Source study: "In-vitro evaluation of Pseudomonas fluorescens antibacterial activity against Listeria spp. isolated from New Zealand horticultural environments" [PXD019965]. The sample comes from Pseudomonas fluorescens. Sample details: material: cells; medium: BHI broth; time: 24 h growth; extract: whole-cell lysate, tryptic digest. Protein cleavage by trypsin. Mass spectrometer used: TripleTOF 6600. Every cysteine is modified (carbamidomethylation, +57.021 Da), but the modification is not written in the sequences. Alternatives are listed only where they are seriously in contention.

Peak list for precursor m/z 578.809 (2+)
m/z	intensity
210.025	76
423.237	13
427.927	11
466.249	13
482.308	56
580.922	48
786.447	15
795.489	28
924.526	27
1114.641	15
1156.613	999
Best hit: TMEANKPPIR
Assignment confidence: probable
Other contenders: none found
Formula: C49H85N15O15S | Calculated monoisotopic mass: 1155.6070 Da | Cleavages seen: 3 of 9 | Protein match: Phenylalanine--tRNA ligase alpha subunit (pheS, C3JZN3) | Species: Pseudomonas fluorescens | Precursor neutral mass: 1155.603 Da
Identified fragments: y4 = 482.308, y7 = 795.489, y8 = 924.526, prec = 1156.613